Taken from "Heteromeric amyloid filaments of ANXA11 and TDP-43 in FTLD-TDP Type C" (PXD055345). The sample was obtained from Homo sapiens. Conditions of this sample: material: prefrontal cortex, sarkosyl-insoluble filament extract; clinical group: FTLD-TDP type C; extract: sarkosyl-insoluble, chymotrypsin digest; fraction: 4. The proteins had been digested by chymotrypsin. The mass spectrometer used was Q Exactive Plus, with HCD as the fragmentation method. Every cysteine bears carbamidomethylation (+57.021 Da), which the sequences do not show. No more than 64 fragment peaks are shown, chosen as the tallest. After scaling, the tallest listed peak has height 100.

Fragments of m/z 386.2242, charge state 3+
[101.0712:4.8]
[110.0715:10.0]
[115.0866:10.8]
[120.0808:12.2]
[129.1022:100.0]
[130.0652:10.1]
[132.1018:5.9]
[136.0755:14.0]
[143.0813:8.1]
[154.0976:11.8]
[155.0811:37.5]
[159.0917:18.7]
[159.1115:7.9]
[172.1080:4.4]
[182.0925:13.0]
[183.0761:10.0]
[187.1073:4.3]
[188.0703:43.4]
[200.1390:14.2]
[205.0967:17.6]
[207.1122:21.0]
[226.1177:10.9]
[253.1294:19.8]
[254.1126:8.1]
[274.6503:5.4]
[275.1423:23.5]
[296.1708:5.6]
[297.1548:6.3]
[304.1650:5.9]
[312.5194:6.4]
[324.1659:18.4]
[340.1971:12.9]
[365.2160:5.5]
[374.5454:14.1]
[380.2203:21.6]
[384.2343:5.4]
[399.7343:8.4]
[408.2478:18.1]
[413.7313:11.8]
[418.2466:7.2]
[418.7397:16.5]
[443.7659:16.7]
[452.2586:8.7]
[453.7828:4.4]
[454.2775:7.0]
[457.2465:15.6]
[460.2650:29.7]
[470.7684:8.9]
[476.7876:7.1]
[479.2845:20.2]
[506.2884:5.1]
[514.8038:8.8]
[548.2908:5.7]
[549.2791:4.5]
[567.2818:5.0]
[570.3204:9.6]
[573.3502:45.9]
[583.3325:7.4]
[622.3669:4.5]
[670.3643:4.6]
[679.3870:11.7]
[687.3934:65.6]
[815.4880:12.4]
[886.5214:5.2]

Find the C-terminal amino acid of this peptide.
That is tryptophan (W).

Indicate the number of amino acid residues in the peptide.
Residue count: 10.

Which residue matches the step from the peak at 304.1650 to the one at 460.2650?
Between the peaks lies a gap of 156.1000, matching arginine (R), for which the residue mass is 156.1011.

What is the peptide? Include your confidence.
QAAAKNIRVW, 0.99

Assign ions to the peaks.
101.0712 a1 | 115.0866 AA-CO internal | 143.0813 AA internal | 159.0917 immonium W | 172.1080 a2 | 182.0925 b2-H2O | 183.0761 b2-NH3 | 200.1390 AK internal | 205.0967 y1 | 253.1294 b3-H2O | 254.1126 b3-NH3 | 304.1650 y2 | 324.1659 b4-H2O | 340.1971 b7-H2O++ | 380.2203 prec-H2O+++ | 384.2343 NIR internal | 399.7343 y6-NH3++ | 408.2478 y6++ | 418.2466 b8-H2O++ | 418.7397 b8-NH3++ | 443.7659 y7++ | 452.2586 b5-H2O | 460.2650 y3 | 470.7684 y8-NH3++ | 476.7876 b9++ | 479.2845 y8++ | 506.2884 y9-NH3++ | 514.8038 y9++ | 573.3502 y4 | 670.3643 y5-NH3 | 679.3870 b7-H2O | 687.3934 y5 | 815.4880 y6 | 886.5214 y7

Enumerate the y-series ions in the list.
y1, y2, y3, y4, y5, y6, y7, y8 and y9.

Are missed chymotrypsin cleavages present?
Missed sites: 0.

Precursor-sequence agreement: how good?
Calculated m/z: 386.2244; error: -0.4 ppm.

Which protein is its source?
V-type proton ATPase 116 kDa subunit a 1 (ATP6V0A1, Q93050), residues 284 to 293.